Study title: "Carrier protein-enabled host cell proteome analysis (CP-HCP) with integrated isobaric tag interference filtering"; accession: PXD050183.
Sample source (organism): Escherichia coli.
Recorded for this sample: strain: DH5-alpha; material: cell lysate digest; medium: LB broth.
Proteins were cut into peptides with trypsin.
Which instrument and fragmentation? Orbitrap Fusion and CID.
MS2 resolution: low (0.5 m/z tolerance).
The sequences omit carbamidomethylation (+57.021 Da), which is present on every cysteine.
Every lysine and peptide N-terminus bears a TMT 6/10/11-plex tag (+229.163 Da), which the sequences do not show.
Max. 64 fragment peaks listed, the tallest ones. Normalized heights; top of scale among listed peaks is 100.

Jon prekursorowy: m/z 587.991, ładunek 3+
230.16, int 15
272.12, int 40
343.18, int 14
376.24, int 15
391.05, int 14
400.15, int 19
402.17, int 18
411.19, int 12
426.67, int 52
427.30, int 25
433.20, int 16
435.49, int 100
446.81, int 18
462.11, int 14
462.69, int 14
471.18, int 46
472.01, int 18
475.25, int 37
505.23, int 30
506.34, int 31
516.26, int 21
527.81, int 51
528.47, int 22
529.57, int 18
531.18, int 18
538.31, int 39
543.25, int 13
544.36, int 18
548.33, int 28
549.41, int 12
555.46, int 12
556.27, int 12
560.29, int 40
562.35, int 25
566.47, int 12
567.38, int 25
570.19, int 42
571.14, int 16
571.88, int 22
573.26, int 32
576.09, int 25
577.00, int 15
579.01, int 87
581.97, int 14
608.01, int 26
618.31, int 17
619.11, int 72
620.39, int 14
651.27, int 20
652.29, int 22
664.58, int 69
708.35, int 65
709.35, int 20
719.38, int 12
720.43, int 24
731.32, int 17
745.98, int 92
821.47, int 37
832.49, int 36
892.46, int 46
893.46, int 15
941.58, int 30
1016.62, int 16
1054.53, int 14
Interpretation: TPVGNTAAICIYPR
Conf.: almost certain
Calculated mass: 1760.9446 Da
From protein: Deoxyribose-phosphate aldolase (deoC, Q8XB36)
Location: 38-51
Organism: Escherichia coli
Neutral mass: 1760.951 Da
Order not shown by the fragments: T1-V3, G4-A7, P13-R14
Peak identities: y2 = 272.12 | y4 = 548.33 | y5 = 708.35 | y6 = 821.47 | y7 = 892.46 | y7++ = 446.81 | y11++ = 618.31 | b8 = 941.58 | b8++ = 471.18 | b9++ = 527.81 | b10++ = 608.01 | b11++ = 664.58 | b12++ = 745.98 | y4 M+1 = 549.41 | y5 M+1 = 709.35 | y7 M+1 = 893.46